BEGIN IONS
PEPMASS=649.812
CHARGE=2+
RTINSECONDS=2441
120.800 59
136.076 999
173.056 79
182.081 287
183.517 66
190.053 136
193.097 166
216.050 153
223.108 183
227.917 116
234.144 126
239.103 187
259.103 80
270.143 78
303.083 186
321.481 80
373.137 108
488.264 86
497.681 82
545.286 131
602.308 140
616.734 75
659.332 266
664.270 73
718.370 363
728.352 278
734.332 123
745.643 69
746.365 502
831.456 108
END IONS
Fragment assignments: imm. Y (136.076); b8 (746.365); a8 (718.370); y1 (182.081); b8-18 (728.352); b7 (659.332); y2 (239.103); b6 (602.308); b5 (545.286); b4 (488.264); int GSGG (259.103)
Assignment: (tmt)-GGSGGGGSISGGGY - 0.99
Formula: C50[13C]4H84N15[15N]O21 | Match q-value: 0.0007 | Protein match: Keratin, type II cytoskeletal 2 epidermal (KRT2, P35908) | Measured neutral mass: 1297.609 Da | Cleavage: one end was not made by the enzyme | Order taken from the database: G1-G4, I9-G12

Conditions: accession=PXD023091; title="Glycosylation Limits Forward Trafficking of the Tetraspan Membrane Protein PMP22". The sample was prepared from Homo sapiens. Conditions of this sample: strain: HEK293; material: cell lysate; treatment: anti-myc co-immunoprecipitation (PMP22 bait); extract: anti-myc immunoprecipitate; method: TMT 6-plex, MudPIT LC-MS/MS. Digestion: trypsin. Fragmentation was carried out by HCD.